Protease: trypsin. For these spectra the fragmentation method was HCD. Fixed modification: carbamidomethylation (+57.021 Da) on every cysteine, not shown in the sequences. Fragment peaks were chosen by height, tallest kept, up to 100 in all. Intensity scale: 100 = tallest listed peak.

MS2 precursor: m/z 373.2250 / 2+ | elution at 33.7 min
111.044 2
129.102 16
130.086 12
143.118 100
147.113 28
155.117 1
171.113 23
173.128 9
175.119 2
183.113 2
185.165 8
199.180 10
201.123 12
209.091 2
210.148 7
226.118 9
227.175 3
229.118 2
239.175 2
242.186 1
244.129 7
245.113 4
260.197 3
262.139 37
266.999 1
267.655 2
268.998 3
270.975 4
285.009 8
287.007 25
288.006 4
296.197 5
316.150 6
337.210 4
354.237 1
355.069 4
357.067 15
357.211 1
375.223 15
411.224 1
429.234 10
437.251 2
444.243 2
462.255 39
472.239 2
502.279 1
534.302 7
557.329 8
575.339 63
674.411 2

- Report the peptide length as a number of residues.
  A total of 7 residues.

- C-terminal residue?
  Lysine, symbol K.

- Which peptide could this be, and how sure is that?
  {"AVLSLDK": "99%"}

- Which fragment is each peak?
  147.113 y1 | 262.139 y2 | 375.223 y3 | 462.255 y4 | 575.339 y5 | 674.411 y6 | 171.113 b2 | 129.102 y1-H2O | 130.086 y1-NH3 | 244.129 y2-H2O | 245.113 y2-NH3 | 357.211 y3-H2O | 444.243 y4-H2O | 557.329 y5-H2O | 143.118 a2 | 173.128 int(LS-CO) | 183.113 int(LS-H2O) | 201.123 int(LS) | 229.118 int(LD) | 316.150 int(SLD) | 429.234 int(LSLD)